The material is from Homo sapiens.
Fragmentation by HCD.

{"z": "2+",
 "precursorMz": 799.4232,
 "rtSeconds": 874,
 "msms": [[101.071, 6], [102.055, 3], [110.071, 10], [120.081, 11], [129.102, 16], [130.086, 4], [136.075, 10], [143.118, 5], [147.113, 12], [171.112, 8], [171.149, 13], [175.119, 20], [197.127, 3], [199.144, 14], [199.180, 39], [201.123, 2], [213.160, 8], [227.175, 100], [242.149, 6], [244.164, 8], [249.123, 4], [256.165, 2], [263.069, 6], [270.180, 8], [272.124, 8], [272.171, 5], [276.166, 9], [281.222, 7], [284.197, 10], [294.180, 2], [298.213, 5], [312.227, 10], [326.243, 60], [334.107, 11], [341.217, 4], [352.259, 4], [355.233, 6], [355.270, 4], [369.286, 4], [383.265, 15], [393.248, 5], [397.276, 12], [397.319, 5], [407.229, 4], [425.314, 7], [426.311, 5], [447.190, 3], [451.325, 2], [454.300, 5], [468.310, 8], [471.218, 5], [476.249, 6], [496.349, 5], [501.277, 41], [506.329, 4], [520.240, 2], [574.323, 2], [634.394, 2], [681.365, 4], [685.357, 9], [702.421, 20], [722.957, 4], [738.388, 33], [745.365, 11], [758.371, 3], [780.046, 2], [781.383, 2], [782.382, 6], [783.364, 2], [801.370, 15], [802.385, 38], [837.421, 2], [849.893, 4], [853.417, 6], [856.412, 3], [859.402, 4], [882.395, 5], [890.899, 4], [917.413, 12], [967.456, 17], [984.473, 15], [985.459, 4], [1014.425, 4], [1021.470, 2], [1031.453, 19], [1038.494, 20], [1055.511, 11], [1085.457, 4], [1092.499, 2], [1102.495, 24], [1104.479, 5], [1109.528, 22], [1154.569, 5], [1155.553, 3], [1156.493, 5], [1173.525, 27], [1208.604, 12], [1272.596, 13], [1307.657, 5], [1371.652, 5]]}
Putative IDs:
1. ILVVAANDGPM[Oxidation]PQTR 0.99
Elemental formula: C68H116N20O22S
Theoretical neutral mass: 1596.8294 Da
Bonds covered: 11 of 14
Organism: Homo sapiens
Peak identities:
- 175.119: y1+
- 276.166: y2+
- 501.277: y4+
- 745.365: y6+
- 802.385: y7+
- 917.413: y8+
- 1031.453: y9+
- 1102.495: y10+
- 1173.525: y11+
- 1272.596: y12+
- 227.175: b2+
- 326.243: b3+
- 425.314: b4+
- 496.349: b5+
- 681.365: y6-CH4SO+
- 738.388: y7-CH4SO+
- 853.417: y8-CH4SO+
- 967.456: y9-CH4SO+
- 1014.425: y9-NH3+
- 1038.494: y10-CH4SO+
- 1085.457: y10-NH3+
- 1109.528: y11-CH4SO+
- 1156.493: y11-NH3+
- 1208.604: y12-CH4SO+
- 199.180: a2+
- 397.319: a4+
- 143.118: internal VA-CO
- 171.112: internal VA
- 171.149: internal VV-CO
- 199.144: internal VV
- 213.160: internal LV
- 242.149: internal VAA
- 270.180: internal VVA
- 312.227: internal LVV
- 341.217: internal VVAA
- 383.265: internal LVVA
- 101.071: Q immonium